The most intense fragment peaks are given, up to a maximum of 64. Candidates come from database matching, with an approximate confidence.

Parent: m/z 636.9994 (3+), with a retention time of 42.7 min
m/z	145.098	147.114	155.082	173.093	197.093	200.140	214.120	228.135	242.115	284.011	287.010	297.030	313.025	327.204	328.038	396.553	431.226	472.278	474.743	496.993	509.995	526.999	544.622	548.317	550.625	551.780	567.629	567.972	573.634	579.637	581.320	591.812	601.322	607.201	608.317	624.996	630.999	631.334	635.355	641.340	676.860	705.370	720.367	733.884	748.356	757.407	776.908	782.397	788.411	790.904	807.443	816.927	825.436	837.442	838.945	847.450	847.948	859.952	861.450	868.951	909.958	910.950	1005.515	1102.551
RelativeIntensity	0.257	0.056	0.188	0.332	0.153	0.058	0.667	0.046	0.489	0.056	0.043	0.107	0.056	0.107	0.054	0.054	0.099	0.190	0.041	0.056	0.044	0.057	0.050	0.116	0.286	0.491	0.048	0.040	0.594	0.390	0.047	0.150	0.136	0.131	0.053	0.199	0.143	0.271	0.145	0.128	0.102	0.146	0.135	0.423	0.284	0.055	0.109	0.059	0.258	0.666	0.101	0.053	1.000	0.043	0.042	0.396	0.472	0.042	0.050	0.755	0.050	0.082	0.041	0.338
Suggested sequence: ATSPISHLPGSLM[+15.9949]EPVEK 0.99
Precursor error: +5.3 ppm | Share of listed intensity explained: 51% | Bonds covered: 12 of 17 | Source protein: FAST kinase domain-containing protein 4 (TBRG4, Q969Z0) | Residues: 43-60 | Species: Homo sapiens | Observed mass: 1907.976 Da
Ions assigned:
mz,ion
147.114,y1+
472.278,y4+
601.322,y5+
748.356,y6+
861.450,y7+
431.226,y7++
474.743,y8++
1102.551,y10+
551.780,y10++
608.317,y11++
720.367,y13++
776.908,y14++
825.436,y15++
550.625,y15+++
868.951,y16++
579.637,y16+++
173.093,b2+
807.443,b8+
581.320,b12++
816.927,y15-NH3++
859.952,y16-H2O++
155.082,b2-H2O+
242.115,b3-H2O+
145.098,a2+
630.999,p-H2O+++
631.334,p-H2O+++ 13C

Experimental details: Biological source: Homo sapiens. Fragmented using HCD.